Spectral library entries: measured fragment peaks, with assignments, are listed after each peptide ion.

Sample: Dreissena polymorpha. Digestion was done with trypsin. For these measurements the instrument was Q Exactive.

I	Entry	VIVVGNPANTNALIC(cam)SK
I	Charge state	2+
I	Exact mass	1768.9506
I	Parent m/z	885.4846
m/z RA Annotation
129.102 4 y1-H2O
169.097 4 int(PA)
171.150 5 int(VV-CO)
185.165 18 a2
199.144 5 int(VV)
213.160 42 b2
213.468 2
213.493 4
234.145 4 y2
256.166 2 int(VVG)
267.208 5
271.140 4 int(VGN)
283.141 4 int(NPA)
312.228 24 b3
369.248 4 int(IVVG)
370.208 5 int(VVGN)
384.182 3
394.175 17 y3
438.273 2
462.764 10
466.267 2
479.789 84
480.213 2
483.293 2
498.233 2 int(PANTN)
507.262 10 y4
537.343 2
594.804 6 y11++
620.349 7 y5
665.326 5
677.352 7
677.682 8
678.023 4
682.351 5
691.380 6 y6
699.134 2
721.343 2
744.422 5
744.936 3
751.392 2
795.430 4
805.419 5 y7
806.434 2
860.372 2
860.702 2
861.044 5
873.408 4
873.667 2
889.088 2
906.471 7 y8
924.518 5
958.570 100
1015.519 4
1020.513 9 y9
1081.516 4
1091.553 5 y10
1093.568 2
1171.587 4 y11-NH3
1188.603 38 y11
1302.647 5 y12
1359.671 14 y13
1458.728 5 y14
1459.754 2
1557.807 2 y15
$$$$
How sure: near certain, 99%

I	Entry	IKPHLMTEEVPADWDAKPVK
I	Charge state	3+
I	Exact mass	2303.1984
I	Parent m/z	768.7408
m/z RA Annotation
169.098 13
169.134 7
175.119 15
197.129 7
200.139 12
212.139 15
227.066 10
235.119 41
242.187 10 b2
244.093 84
244.165 13
270.145 9
276.138 11
284.123 29 int(PAD)
288.118 8
298.096 16
304.163 9
343.162 52
343.233 37 y3
348.202 13 int(PHL)
417.139 10 int(DWD)
442.209 12
456.244 7
470.203 9 int(PADW)
488.178 10 int(ADWD)
504.290 8
540.279 10 b9++
542.367 22 y5
563.798 54 y10++
567.221 7
585.228 18 int(PADWD)
643.259 9
656.270 10 int(PADWDA)
657.394 14 y6
680.881 8
705.342 11
709.338 12 int(PHLMTE)
716.393 8
736.911 14
737.411 15
746.923 12
760.925 10
784.359 32
810.397 9
820.373 9
838.374 45
843.474 25 y7
912.439 7
917.421 44
937.444 29
950.508 9 b8
958.503 27 y8
966.459 8
980.478 9
994.471 9
1011.584 100
1029.541 23 y9
1065.533 8
1079.552 42 b9
1080.512 44
1081.488 16
1126.587 94 y10
1178.631 27 b10
1193.572 13
$$$$
How sure: near certain, 99%

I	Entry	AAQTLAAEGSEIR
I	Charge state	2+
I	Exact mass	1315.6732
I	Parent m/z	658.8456
m/z RA Annotation
101.071 33 immonium Q
110.072 15
112.087 6 immonium R-NH3
115.087 12 a2
120.081 8
127.087 8
129.102 44
130.086 7
136.076 13
143.081 19 b2
147.113 11
157.134 5 int(LA-CO)
158.093 3 y1-NH3
175.119 39 y1
183.113 5
184.108 3
185.093 3
185.129 3 int(LA)
187.145 5 int(TL-CO)
200.104 10 int(AQ)
201.123 11
212.103 15 int(QT-H2O)
213.087 6
215.139 7 int(TL)
226.155 5
229.119 8
230.114 8 int(QT)
240.134 6
268.165 5 int(TLA-H2O)
271.141 13 b3
282.145 3
283.141 8 int(AQT-H2O)
286.174 4 int(TLA)
288.202 24 y2
300.157 9
301.151 3 int(AQT)
308.161 3
325.187 5
326.173 7
327.167 5
331.221 6
339.202 8
354.177 20 b4-H2O
372.188 11 b4
379.196 3
397.209 7
410.238 3
460.262 6
467.259 6 b5-H2O
485.270 3 b5
504.274 5 y4
561.299 30 y5
569.798 3
578.801 3 y11-H2O++
649.330 11
684.442 10
690.340 21 y6
758.345 6
761.380 57 y7
815.422 6
824.506 5
832.416 100 y8
945.501 35 y9
1046.546 36 y10
$$$$
How sure: near certain, 99%

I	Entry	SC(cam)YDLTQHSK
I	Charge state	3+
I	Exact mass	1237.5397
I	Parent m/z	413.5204
m/z RA Annotation
86.097 82 immonium L/I
101.072 11 immonium Q
102.055 19
104.053 11
105.066 90
110.072 31 immonium H
112.087 3
119.049 7
120.081 10
129.066 7
129.102 46 y1-H2O
130.086 16 y1-NH3
131.081 17
133.043 13 immonium C(cam)
136.076 100 immonium Y
147.113 18 y1
155.082 4
159.113 7
175.119 17
196.007 8
196.144 6
197.128 14
199.181 9
200.104 7
201.123 21 int(DL-CO)
207.113 4
213.033 17
213.995 5
214.016 3
216.136 3 y2-H2O
220.075 11 a2
225.098 14 int(HS)
229.117 3 int(DL)
233.092 13
234.145 20 y2
243.109 3
248.070 26 b2
249.099 9
251.103 12
266.124 4 int(QH)
268.175 3
279.102 15
296.107 22 int(C(cam)Y-CO)
300.658 3 y5++
324.100 3 int(C(cam)Y)
330.163 11 int(DLT)
353.195 11 y3-H2O
367.171 10 int(TQH)
371.203 23 y3
371.691 9
439.128 8 int(C(cam)YD)
454.204 3 int(TQHS)
464.230 3
481.253 7 y4-H2O
482.234 12 y4-NH3
499.262 9 y4
518.240 8
567.284 4
600.309 25 y5
659.317 9
682.334 8
695.376 3 y6-H2O
713.395 11 y6
828.421 14 y7
$$$$
How sure: near certain, 99%